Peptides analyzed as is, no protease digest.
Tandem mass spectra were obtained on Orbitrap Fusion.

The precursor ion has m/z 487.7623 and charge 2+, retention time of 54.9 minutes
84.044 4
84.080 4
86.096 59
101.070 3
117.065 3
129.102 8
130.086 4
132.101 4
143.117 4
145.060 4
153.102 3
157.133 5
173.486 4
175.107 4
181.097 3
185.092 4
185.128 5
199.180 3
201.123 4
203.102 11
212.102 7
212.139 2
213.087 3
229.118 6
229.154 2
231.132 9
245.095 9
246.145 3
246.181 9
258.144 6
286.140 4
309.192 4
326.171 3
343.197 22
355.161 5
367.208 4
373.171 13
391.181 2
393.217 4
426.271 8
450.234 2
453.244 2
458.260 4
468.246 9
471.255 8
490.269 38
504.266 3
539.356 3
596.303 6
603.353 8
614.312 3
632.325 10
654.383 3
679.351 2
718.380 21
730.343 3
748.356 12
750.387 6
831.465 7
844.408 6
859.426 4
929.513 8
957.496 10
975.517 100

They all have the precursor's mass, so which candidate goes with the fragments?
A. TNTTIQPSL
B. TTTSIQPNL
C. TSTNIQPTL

B: TTTSIQPNL. Per candidate, the matched b and y ions number 1 for A, 8 for B and 2 for C.

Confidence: 0.99
Ion assignments: imm Q-NH3 (84.044), imm L/I (86.096), imm Q (101.070), y1 (132.101), a2 (175.107), b2-H2O (185.092), b2 (203.102), y2-NH3 (229.118), y2 (246.145), b3-H2O (286.140), y3-NH3 (326.171), y3 (343.197), b4-H2O (373.171), b4 (391.181), y4-H2O (453.244), y4 (471.255), b5 (504.266), b6-H2O (614.312), b6 (632.325)
Further peaks fit a co-eluting peptide: SGLDLPM[+15.9949]KV [z=2] - b2 (145.060), y2 (246.181), b3 (258.144), y3 (393.217), y4 (490.269), y5 (603.353), y6 (718.380), b7 (730.343), y7 (831.465)